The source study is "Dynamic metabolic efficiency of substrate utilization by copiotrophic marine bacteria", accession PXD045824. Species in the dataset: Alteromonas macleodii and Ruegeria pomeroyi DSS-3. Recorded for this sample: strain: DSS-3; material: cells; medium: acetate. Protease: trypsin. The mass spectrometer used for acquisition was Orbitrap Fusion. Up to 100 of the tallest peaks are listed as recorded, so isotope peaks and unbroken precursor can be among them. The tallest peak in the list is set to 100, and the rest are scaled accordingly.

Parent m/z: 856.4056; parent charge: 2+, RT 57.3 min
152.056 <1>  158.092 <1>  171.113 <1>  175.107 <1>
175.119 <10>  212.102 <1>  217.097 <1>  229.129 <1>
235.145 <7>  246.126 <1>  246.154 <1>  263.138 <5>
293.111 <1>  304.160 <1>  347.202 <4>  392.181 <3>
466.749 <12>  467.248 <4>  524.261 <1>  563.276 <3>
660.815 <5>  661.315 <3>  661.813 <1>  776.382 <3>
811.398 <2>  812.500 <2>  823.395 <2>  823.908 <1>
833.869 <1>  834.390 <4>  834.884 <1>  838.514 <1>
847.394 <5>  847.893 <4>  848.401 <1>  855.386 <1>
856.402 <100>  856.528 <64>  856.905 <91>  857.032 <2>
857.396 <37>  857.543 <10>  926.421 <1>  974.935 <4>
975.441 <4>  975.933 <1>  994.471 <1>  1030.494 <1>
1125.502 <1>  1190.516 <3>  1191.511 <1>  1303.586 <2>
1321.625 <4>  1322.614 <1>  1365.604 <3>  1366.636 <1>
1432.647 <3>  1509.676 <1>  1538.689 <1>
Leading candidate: VYELC[Carbamidomethyl]DRNVSETAR
Reliability: 0.99
Mods: carbamidomethylation on C5; Theoretical neutral mass: 1710.7995 Da; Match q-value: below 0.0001; Source protein: Photosynthetic apparatus regulatory protein RegA (regA, A0A5C6); Protein positions: 152-165; Stretches of unproven order: V1-Y2, L4-C5, N8-V9, S10-E11
Assignments: 175.119 [y1], 246.154 [y2], 347.202 [y3], 563.276 [y5], 776.382 [y7], 466.749 [y8²⁺], 524.261 [y9²⁺], 660.815 [y11²⁺], 263.138 [b2], 392.181 [b3], 1365.604 [b11], 158.092 [y1-NH3], 229.129 [y2-NH3], 1030.494 [y9-NH3], 1190.516 [y10-NH3], 1303.586 [y11-NH3], 1432.647 [y12-NH3], 235.145 [a2], 847.394 [prec-H2O²⁺], 856.402 [prec²⁺], 293.111 [int. YE], 467.248 [y8²⁺ isotope], 661.315 [y11²⁺ isotope], 661.813 [y11²⁺ 2nd isotope], 847.893 [prec-H2O²⁺ isotope], 848.401 [prec-H2O²⁺ 2nd isotope], 856.905 [prec²⁺ isotope], 1191.511 [y10-NH3 isotope]